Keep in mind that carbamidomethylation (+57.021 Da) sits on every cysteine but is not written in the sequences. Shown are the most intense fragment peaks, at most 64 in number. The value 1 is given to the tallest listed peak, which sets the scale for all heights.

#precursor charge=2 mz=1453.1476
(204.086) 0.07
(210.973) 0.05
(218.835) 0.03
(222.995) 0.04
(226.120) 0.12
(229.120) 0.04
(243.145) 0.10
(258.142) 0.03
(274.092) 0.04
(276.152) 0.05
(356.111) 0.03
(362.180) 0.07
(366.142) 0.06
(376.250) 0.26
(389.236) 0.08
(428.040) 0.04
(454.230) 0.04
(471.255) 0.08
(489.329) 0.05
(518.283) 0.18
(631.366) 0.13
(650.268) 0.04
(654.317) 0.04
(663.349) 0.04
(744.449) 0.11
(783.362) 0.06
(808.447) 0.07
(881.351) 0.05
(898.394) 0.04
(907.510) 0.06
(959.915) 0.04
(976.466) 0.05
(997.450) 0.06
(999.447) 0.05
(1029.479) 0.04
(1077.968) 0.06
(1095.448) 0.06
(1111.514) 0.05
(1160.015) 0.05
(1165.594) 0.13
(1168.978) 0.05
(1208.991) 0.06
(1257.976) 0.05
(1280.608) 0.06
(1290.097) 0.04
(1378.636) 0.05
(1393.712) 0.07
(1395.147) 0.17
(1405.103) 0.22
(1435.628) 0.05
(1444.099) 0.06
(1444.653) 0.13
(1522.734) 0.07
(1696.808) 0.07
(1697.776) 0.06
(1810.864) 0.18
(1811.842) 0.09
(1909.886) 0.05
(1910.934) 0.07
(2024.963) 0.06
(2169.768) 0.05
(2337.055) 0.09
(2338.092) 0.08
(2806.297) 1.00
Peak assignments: {"276.152": "y2 +EK", "389.236": "y3 +L", "518.283": "y4 +E", "631.366": "y5 +I", "744.449": "y6 +L", "907.510": "y7 +Y", "1165.594": "y9 +EE", "1280.608": "y10 +D", "1393.712": "y11 +L", "1522.734": "y12 +E", "1696.808": "y14 +SS", "1810.864": "y15 +N", "2024.963": "y17 +DV", "229.120": "b2 +VE", "471.255": "b4 +NK", "881.351": "b7 +S[Phospho]NE", "1095.448": "b9 +DV", "258.142": "y2-H2O", "2337.055": "y20-H3PO4", "1290.097": "y22-H3PO4++", "454.230": "b4-NH3", "654.317": "b6-H3PO4", "783.362": "b7-H3PO4", "898.394": "b8-H3PO4", "997.450": "b9-H3PO4", "1111.514": "b10-H3PO4", "1444.653": "precursor-NH3++"}
Best hit: VENKS[Phospho]NEDVNSSELDEEYLIELEK
Probability: 0.99
Other candidates: none found
Calculated mass: 2904.2801 Da
Matched intensity: 37%
Backbone bonds with an ion: 15 of 23
Organism: Homo sapiens
Neutral mass: 2904.281 Da

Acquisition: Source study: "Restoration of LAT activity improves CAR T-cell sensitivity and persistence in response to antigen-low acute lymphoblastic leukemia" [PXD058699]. Species: Homo sapiens. The sample was digested using trypsin. MS used: Q Exactive HF-X. Fragments with a clear isotope pattern were recalculated as singly charged ions.